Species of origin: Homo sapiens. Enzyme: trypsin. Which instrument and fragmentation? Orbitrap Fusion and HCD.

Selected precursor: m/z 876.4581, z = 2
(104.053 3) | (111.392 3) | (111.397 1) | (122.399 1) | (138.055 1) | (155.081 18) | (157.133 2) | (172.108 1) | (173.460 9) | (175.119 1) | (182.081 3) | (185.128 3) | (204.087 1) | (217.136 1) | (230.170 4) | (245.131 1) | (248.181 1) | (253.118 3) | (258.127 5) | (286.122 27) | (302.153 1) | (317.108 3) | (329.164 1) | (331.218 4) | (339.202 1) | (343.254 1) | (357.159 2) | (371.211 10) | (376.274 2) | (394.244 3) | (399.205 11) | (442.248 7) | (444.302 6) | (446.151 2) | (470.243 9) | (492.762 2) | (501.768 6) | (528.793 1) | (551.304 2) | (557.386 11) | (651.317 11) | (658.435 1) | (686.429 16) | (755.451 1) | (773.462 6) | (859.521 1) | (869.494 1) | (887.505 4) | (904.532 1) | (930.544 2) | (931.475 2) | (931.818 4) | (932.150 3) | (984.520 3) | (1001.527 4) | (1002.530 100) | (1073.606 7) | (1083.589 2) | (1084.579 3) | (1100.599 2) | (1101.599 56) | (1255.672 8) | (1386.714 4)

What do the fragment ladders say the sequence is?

With a charge of 2+, the precursor at m/z 876.4581 amounts to 1750.902 Da as a neutral molecule.

Take water plus a proton (19.018) as the start and read the y series from the C-terminus:
y1 182.081: +163.063 = Y
y2 253.118: +71.037 = A
y? 651.317: +398.199 = an unresolved gap
From the last y ion to the intact peptide (MH+): 1100.59 = an unresolved gap

The b ladder begins at 1.007 (a proton) and is read from the N-terminus:
b1 331.218: +330.211 = T with the terminal +229.16
b2 444.302: +113.084 = L/I
b3 557.386: +113.084 = L/I
b4 686.429: +129.043 = E
b5 773.462: +87.033 = S
b6 887.505: +114.043 = N
b7 1002.530: +115.025 = D
b8 1101.599: +99.069 = V
b10 1255.672: +154.073 = a gap that could be G + P
b11 1386.714: +131.042 = M
(MH+ - H2O) less the final b ion: 347.18 = an unresolved gap

b 1386.714 plus y 253.118 differs from the neutral mass plus two protons by 113.08 = L/I

Reading, N- to C-terminus: [+229.1629]-TLLESNDV{154.073}MLAY (unresolved stretches are given as masses). Leu and Ile weigh the same, so both are written L.

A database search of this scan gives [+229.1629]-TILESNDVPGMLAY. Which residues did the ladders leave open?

The gap of 154.073 is PG, calculated 154.074.
Peptide mass: 1750.901 Da (calculated).

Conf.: firm
Assigned peaks: 104.053 imm. M, 155.081 internal PG, 157.133 internal LA-28, 182.081 y1, 185.128 internal LA, 217.136 internal ML-28, 230.170 cleaved tag, 245.131 internal ML, 253.118 y2, 286.122 internal PGM, 302.153 internal GML, 317.108 internal SND, 331.218 b1, 399.205 internal PGML, 444.302 b2, 446.151 internal ESND, 470.243 internal PGMLA, 557.386 b3, 651.317 y6, 658.435 a4, 686.429 b4, 755.451 b5-18, 773.462 b5, 869.494 b6-18, 887.505 b6, 984.520 b7-18, 1002.530 b7, 1073.606 a8, 1083.589 b8-18, 1084.579 b8-17, 1101.599 b8, 1255.672 b10, 1386.714 b11